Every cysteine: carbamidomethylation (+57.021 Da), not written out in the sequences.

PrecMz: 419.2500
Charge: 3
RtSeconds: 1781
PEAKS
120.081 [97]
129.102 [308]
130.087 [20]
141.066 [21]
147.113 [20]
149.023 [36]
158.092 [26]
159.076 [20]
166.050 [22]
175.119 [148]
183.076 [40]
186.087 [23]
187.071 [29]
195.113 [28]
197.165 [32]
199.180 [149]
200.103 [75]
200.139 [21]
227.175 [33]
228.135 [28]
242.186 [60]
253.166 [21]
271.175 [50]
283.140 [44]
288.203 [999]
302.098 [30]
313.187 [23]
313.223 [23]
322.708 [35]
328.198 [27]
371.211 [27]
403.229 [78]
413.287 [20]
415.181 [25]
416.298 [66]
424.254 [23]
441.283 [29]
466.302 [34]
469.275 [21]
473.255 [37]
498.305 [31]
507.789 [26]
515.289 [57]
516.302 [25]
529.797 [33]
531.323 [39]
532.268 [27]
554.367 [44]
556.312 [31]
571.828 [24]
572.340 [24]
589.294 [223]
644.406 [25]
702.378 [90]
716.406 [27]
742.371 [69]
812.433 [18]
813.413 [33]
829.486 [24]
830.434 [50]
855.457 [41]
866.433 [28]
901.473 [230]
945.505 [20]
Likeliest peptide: IIKAQLGEDIR - 99%
Modified residues: none | Matched intensity: 64% | Backbone bonds with an ion: 10 of 10 | Source protein: Protein TFG (TFG, Q92734) | Residues: 12-22 | Measured neutral mass: 1254.728 Da | Stretches of unproven order: none
Fragment matches: {"158.092": "y1-NH3", "159.076": "internal GE-CO", "175.119": "y1", "187.071": "internal GE", "199.180": "a2", "200.103": "internal AQ", "200.139": "internal KA", "227.175": "b2", "242.186": "internal IK", "271.175": "y2-NH3", "288.203": "y2", "302.098": "internal GED", "313.187": "internal AQL", "313.223": "internal IKA", "328.198": "internal KAQ", "403.229": "y3", "415.181": "internal LGED", "441.283": "internal IKAQ", "515.289": "y9 2+", "532.268": "y4", "554.367": "b5", "571.828": "y10 2+", "589.294": "y5", "702.378": "y6", "813.413": "y7-NH3", "830.434": "y7", "901.473": "y8"}

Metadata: Material from Homo sapiens was analysed. Spectra were acquired by HCD fragmentation.